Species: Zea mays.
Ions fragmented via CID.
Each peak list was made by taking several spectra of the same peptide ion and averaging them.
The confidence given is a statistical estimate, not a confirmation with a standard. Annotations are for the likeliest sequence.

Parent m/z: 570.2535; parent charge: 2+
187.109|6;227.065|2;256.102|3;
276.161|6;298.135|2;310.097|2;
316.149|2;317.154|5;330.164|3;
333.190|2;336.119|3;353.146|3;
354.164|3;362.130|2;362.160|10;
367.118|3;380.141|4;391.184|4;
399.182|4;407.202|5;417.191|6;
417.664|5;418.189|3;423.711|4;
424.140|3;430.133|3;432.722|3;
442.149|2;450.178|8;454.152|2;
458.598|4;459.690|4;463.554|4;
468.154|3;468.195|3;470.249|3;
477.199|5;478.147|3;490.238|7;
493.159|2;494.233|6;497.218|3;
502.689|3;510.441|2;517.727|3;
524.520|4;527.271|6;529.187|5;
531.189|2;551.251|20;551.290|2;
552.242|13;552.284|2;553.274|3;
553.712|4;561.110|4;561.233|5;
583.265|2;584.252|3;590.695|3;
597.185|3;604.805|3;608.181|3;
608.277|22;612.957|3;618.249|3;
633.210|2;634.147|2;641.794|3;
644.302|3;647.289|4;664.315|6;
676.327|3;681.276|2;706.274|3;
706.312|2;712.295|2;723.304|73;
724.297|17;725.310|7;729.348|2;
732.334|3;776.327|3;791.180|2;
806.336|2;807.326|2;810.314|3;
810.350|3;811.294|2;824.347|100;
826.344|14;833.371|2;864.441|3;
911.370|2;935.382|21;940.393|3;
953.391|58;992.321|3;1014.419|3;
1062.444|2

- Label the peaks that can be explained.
  824.347 y8 | 723.304 y7 | 953.391 y9 | 608.277 y6 | 935.382 y9-18 | 551.251 y5 | 724.297 y7 iso1 | 362.160 y7(2+) | 725.310 y7 iso2 | 494.233 y4 | 276.161 y2 | 187.109 b2 | 417.191 b4 | 407.202 y3 | 561.233 precursor-18(2+) | 477.199 y9(2+) | 399.182 b4-18 | 418.189 b4 iso1 | 330.164 VET internal | 517.727 y10-18(2+) | 353.146 y7-18(2+) | 468.195 y9-18(2+) | 706.274 y7-17 | 807.326 y8-17 | 316.149 b3 | 298.135 b3-18 | 806.336 y8-18

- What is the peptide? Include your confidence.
  SVETN[+0.9840]GGSMTR
Est. probability: 0.99
Not ruled out: none close

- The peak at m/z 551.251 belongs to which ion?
  m/z 551.251 corresponds to y5, i.e. the last 5 residues (GSMTR), charge 1+.

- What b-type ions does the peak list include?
  b2, b3 and b4.

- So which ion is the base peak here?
  For m/z 824.347, the assignment is y8: the last 8 residues (TNGGSMTR), charge 1+.